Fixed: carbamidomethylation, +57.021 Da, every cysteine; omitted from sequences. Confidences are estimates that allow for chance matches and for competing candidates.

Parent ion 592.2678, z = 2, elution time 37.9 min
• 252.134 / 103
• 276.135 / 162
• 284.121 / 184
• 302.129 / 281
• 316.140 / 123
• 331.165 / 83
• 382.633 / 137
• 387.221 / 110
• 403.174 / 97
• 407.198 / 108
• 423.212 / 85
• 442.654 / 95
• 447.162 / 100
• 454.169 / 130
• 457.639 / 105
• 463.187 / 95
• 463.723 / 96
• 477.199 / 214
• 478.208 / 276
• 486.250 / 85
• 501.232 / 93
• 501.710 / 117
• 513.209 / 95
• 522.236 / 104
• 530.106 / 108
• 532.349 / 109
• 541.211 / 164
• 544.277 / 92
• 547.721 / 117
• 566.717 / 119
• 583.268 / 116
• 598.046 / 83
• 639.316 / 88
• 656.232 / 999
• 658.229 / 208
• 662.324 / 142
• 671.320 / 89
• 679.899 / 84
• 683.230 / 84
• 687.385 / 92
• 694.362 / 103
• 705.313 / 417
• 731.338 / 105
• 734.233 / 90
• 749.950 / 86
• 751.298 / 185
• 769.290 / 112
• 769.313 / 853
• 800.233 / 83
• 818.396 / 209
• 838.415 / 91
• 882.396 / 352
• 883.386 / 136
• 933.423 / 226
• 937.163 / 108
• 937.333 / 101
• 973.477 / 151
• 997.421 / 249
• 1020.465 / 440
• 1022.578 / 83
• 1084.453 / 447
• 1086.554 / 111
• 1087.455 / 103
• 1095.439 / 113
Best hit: VSDLIDSCM[Oxidation]K
Reliability: 99%
Calculated mass: 1182.5261 Da
Order taken from the database: D6-S7, C8-K10
What each peak is:
• 252.134 / 103 <none>
• 276.135 / 162 <y2-H2O+>
• 284.121 / 184 <b3-H2O+>
• 302.129 / 281 <b3+>
• 316.140 / 123 <none>
• 331.165 / 83 <none>
• 382.633 / 137 <none>
• 387.221 / 110 <none>
• 403.174 / 97 <none>
• 407.198 / 108 <none>
• 423.212 / 85 <none>
• 442.654 / 95 <none>
• 447.162 / 100 <none>
• 454.169 / 130 <y3+>
• 457.639 / 105 <none>
• 463.187 / 95 <none>
• 463.723 / 96 <none>
• 477.199 / 214 <none>
• 478.208 / 276 <none>
• 486.250 / 85 <none>
• 501.232 / 93 <none>
• 501.710 / 117 <none>
• 513.209 / 95 <none>
• 522.236 / 104 <none>
• 530.106 / 108 <none>
• 532.349 / 109 <none>
• 541.211 / 164 <none>
• 544.277 / 92 <none>
• 547.721 / 117 <none>
• 566.717 / 119 <none>
• 583.268 / 116 <none>
• 598.046 / 83 <none>
• 639.316 / 88 <none>
• 656.232 / 999 <y5+>
• 658.229 / 208 <none>
• 662.324 / 142 <none>
• 671.320 / 89 <none>
• 679.899 / 84 <none>
• 683.230 / 84 <none>
• 687.385 / 92 <none>
• 694.362 / 103 <none>
• 705.313 / 417 <y6-CH4SO+>
• 731.338 / 105 <none>
• 734.233 / 90 <none>
• 749.950 / 86 <none>
• 751.298 / 185 <y6-H2O+>
• 769.290 / 112 <none>
• 769.313 / 853 <y6+>
• 800.233 / 83 <none>
• 818.396 / 209 <y7-CH4SO+>
• 838.415 / 91 <none>
• 882.396 / 352 <y7+>
• 883.386 / 136 <none>
• 933.423 / 226 <y8-CH4SO+>
• 937.163 / 108 <none>
• 937.333 / 101 <none>
• 973.477 / 151 <none>
• 997.421 / 249 <y8+>
• 1020.465 / 440 <none>
• 1022.578 / 83 <none>
• 1084.453 / 447 <y9+>
• 1086.554 / 111 <none>
• 1087.455 / 103 <none>
• 1095.439 / 113 <none>

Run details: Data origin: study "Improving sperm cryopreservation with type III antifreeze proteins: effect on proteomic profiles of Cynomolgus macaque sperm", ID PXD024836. Conditions of this sample: organism: Macaca fascicularis; material: sperm. The protease here was trypsin. Run on timsTOF Pro.